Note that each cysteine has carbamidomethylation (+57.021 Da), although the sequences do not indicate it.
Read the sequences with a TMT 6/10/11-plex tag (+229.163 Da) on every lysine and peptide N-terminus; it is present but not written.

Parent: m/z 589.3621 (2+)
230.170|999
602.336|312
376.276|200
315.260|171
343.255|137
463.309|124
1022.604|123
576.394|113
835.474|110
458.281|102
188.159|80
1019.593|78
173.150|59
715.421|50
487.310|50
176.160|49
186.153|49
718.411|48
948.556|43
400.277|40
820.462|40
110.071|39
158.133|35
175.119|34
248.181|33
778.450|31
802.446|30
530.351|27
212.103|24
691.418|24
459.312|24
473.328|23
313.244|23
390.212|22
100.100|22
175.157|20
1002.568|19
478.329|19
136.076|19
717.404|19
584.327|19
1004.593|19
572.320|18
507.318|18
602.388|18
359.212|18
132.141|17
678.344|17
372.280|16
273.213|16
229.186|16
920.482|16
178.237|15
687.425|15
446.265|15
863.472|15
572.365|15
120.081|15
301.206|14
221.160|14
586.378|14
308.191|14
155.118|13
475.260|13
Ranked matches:
  LGSDISK | almost certain
Molecular formula: C46[13C]8H94N10[15N]2O16
Precursor mass error: -2.0 ppm
Explained intensity: 64%
Bonds covered: 6 of 6
Measured neutral mass: 1176.710 Da
Assigned peaks: 230.170 is tag ion, 315.260 is a1, 343.255 is b1, 372.280 is a2, 376.276 is y1, 400.277 is b2, 459.312 is a3, 463.309 is y2, 487.310 is b3, 576.394 is y3, 584.327 is b4-H2O, 602.336 is b4, 687.425 is a5, 691.418 is y4, 715.421 is b5, 778.450 is y5, 802.446 is b6, 835.474 is y6

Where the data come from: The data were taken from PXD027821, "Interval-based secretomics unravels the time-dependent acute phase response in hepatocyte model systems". The sample was obtained from Homo sapiens. The sample: material: secretome (cell culture supernatant). Digestion: trypsin. The data come from Q Exactive.